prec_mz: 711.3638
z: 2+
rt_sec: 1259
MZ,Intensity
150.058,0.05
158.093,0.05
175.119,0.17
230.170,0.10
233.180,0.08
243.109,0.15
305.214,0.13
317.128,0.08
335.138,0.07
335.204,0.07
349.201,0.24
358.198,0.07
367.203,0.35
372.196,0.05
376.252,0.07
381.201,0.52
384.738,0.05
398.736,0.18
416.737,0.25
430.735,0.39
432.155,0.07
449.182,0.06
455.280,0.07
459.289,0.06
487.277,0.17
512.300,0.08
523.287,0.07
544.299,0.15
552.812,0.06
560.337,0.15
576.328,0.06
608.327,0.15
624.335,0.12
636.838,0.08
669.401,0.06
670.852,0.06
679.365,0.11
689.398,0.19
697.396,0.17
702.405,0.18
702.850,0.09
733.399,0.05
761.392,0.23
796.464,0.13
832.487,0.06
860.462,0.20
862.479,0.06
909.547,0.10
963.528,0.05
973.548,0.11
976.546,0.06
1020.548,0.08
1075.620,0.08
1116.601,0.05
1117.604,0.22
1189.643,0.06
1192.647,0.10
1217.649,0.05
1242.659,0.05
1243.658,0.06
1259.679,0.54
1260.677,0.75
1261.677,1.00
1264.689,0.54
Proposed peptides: {"[+304.2071]-AM[+15.9949]THVINQGM": "secure"}
Calculated mass: 1420.7127 Da
Intensity explained: 31%
Bond coverage: 9 of 9
Neutral mass: 1420.713 Da
Termini: one end was not made by the enzyme
Identified fragments: 150.06 [y1], 305.21 [intact tag], 317.13 [y3-H2O], 335.14 [y3], 376.25 [b1], 430.74 [b5++], 432.16 [y4-NH3], 449.18 [y4], 459.29 [b2-CH4SO], 487.28 [b6++], 523.29 [b2], 544.30 [b7++], 560.34 [b3-CH4SO], 608.33 [b8++], 624.34 [b3], 636.84 [b9++], 679.37 [precursor-CH4SO++], 697.40 [b4-CH4SO], 702.85 [precursor-NH3++], 733.40 [a4], 761.39 [b4], 796.46 [b5-CH4SO], 860.46 [b5], 909.55 [b6-CH4SO], 973.55 [b6]

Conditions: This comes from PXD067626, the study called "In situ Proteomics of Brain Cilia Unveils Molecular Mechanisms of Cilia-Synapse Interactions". The sample was obtained from Mus musculus. Sample details: extract: streptavidin-enriched biotinylated proteins; fraction: fraction 7. Proteins were cut into peptides with trypsin. Fragmentation method: HCD.